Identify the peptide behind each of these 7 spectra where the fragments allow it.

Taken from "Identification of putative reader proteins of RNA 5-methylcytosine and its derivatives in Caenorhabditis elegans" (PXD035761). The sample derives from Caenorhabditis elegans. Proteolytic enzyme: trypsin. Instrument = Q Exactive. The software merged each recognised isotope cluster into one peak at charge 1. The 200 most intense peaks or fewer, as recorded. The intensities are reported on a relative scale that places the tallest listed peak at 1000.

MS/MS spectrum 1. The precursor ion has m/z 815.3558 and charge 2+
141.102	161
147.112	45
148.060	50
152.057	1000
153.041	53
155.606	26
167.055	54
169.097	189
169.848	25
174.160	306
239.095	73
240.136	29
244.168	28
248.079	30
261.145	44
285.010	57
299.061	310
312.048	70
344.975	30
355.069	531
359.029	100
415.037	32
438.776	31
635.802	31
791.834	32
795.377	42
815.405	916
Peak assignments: 148.060 (y1), 261.145 (y2), 795.377 (y6), 169.097 (b2), 240.136 (b3), 141.102 (a2)
Sequence: APASTEDYHYSFLE
Certainty: probable
Molecular formula: C74H100N16O26
Explained intensity: 12%
Protein match: ALG-1 INteracting protein (ain-1, Q17740)
Precursor neutral mass: 1628.697 Da
Order taken from the database: A1-P2, S4-Y8, H9-F12

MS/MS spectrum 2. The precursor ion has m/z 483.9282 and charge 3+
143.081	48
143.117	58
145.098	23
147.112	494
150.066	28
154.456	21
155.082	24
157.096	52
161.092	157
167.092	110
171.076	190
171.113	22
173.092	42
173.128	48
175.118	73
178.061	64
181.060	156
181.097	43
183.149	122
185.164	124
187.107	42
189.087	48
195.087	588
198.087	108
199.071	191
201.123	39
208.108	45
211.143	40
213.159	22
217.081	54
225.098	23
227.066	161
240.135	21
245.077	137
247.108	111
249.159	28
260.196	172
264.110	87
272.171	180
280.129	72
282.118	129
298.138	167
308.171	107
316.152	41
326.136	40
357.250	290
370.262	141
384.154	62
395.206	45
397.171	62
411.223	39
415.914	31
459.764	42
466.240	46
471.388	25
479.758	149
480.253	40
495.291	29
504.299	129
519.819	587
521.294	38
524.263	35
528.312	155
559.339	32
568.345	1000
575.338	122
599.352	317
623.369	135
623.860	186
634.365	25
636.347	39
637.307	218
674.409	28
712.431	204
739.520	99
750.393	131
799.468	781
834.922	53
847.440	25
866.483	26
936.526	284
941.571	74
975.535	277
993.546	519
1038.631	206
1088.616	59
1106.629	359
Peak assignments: 147.112 (y1), 260.196 (y2), 357.250 (y3), 528.312 (y5), 599.352 (y6), 712.431 (y7), 799.468 (y8), 936.526 (y9), 993.546 (y10), 1106.629 (y11), 245.077 (b2), 459.764 (y9-H2O^2), 975.535 (y10-H2O), 1088.616 (y11-H2O), 227.066 (b2-H2O), 326.136 (b3-H2O), 217.081 (a2), 316.152 (a3), 264.110 (internal-GHS-H2O), 282.118 (internal-GHS), 308.171 (internal-IGH), 395.206 (internal-IGHS)
Sequence: EDVIGHSLAGNPIK
Certainty: confident
Molecular formula: C63H104N18O21
Explained intensity: 41%
Protein match: Cytosolic carboxypeptidase 1 (ccpp-1, O76373)
Precursor neutral mass: 1448.763 Da
Order taken from the database: E1-D2, G10-N11

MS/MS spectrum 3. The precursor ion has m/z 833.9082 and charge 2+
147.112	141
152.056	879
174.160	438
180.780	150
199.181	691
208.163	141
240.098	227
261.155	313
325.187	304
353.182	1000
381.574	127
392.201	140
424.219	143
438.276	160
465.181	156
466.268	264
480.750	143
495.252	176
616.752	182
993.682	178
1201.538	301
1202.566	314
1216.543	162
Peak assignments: 147.112 (y1), 261.155 (y2), 424.219 (y3), 495.252 (y4), 1201.538 (y11), 240.098 (b2), 353.182 (b3), 466.268 (b4), 325.187 (a3)
Sequence: [Gln->pyro-Glu]-QQLISGDQFTAAYNK
Certainty: confident
Molecular formula: C74H111N19O25
Explained intensity: 43%
Protein match: ATPase morc-1 (morc-1, Q23243)
Precursor neutral mass: 1665.802 Da
Order taken from the database: Q1-Q2, S5-A11

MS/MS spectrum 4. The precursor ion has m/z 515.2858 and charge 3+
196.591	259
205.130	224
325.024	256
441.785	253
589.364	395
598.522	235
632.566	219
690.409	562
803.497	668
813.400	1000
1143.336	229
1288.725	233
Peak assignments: 589.364 (y5), 690.409 (y6), 803.497 (y7)
Sequence: LENANAQLTSLLTR
Certainty: possible
Precursor neutral mass: 1542.836 Da

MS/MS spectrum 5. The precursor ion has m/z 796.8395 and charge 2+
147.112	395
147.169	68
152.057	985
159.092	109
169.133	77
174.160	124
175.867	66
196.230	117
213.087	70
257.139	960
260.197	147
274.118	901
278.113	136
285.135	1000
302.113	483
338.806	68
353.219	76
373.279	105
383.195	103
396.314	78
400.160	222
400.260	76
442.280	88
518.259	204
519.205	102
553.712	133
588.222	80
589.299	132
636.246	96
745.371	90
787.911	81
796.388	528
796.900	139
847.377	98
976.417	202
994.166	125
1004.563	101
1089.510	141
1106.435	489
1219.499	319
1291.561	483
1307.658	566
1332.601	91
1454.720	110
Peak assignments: 147.112 (y1), 518.259 (y5), 589.299 (y6), 847.377 (y8), 976.417 (y9), 1089.510 (y10), 1291.561 (y12), 302.113 (b2), 274.118 (a2), 159.092 (W immonium)
Sequence: DWSDLEEEAANADK
Certainty: confident
Molecular formula: C66H97N17O29
Explained intensity: 29%
Protein match: FACT complex subunit spt-16 (spt-16, Q9N5R9)
Precursor neutral mass: 1591.664 Da
Order taken from the database: D1-W2, S3-D4, A10-D13

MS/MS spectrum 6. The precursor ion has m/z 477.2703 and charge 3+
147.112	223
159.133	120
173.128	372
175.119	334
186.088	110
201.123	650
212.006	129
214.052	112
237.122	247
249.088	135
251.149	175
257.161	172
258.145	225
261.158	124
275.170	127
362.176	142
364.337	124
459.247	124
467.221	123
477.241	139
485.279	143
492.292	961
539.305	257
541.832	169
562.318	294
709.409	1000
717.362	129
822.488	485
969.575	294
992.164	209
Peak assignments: 175.119 (y1), 539.305 (y4), 709.409 (y6), 822.488 (y7), 969.575 (y8), 485.279 (y8^2), 541.832 (y9^2), 201.123 (b2), 173.128 (a2), 249.088 (internal-TM[Oxidation]), 251.149 (internal-LH), 261.158 (internal-LF), 362.176 (internal-TM[Oxidation]L)
Sequence: VTM[Oxidation]LFLGLHNIR
Certainty: confident
Molecular formula: C65H108N18O16S
Explained intensity: 55%
Protein match: Aspartate--tRNA ligase, cytoplasmic (dars-1, Q03577)
Precursor neutral mass: 1428.789 Da
Order taken from the database: V1-T2, G7-L8, H9-I11

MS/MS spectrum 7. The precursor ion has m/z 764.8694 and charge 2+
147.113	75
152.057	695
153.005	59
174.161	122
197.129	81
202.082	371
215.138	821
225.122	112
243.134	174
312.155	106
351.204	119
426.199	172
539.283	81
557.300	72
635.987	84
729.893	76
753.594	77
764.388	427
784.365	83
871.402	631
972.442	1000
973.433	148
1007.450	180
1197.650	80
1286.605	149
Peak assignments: 147.113 (y1), 351.204 (y3), 784.365 (y7), 871.402 (y8), 972.442 (y9), 1286.605 (y12), 243.134 (b2), 557.300 (b5), 225.122 (b2-H2O), 312.155 (b3-H2O), 426.199 (b4-H2O), 539.283 (b5-H2O), 215.138 (a2), 202.082 (internal-SN)
Sequence: EISNLTSSSMQGFK
Certainty: probable
Molecular formula: C64H105N17O24S
Explained intensity: 66%
Protein match: Mediator of RNA polymerase II transcription subunit 19 (mdt-19, Q9N4F2)
Precursor neutral mass: 1527.724 Da
Order taken from the database: E1-I2, S3-L5, S8-Q11, G12-F13